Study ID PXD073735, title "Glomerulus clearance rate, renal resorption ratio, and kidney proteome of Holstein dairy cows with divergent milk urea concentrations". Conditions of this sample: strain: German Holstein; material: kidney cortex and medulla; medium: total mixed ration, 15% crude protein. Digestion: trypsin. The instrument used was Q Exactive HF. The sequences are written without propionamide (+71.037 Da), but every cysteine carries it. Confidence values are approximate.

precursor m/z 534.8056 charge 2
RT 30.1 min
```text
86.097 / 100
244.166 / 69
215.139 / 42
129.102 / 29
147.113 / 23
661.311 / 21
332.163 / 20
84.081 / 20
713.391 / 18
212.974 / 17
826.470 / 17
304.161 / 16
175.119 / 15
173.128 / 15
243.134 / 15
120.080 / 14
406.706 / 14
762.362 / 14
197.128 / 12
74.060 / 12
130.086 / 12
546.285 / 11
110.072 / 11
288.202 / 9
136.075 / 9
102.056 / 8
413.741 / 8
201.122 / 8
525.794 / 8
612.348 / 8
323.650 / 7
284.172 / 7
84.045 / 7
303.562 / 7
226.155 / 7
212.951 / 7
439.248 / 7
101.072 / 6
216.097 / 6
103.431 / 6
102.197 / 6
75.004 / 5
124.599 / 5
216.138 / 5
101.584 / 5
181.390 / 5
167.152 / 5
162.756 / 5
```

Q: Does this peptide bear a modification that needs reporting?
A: No, nothing to report.

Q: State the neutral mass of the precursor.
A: The calculation (m/z − 1.00728) × 2 returns 1067.597 Da.

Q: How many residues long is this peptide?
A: Residues: 9.

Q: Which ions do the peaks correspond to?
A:
86.097: immonium L/I
215.139: a2
129.102: y1-H2O
147.113: y1
84.081: immonium K-NH3
713.391: y6
826.470: y7
243.134: b2
74.060: immonium T
130.086: y1-NH3
110.072: immonium H
102.056: a1
413.741: y7++
525.794: prec-H2O++
612.348: y5
284.172: y2
84.045: immonium E-H2O
439.248: b4-H2O
216.097: int TN

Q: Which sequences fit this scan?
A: EILTNTLHK
Estimated confidence: very high
Other possibilities: none

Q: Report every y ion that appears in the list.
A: y1, y2, y5, y6 and y7.

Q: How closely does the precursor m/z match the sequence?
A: Since the calculated m/z is 534.8060, the error works out to -0.8 ppm.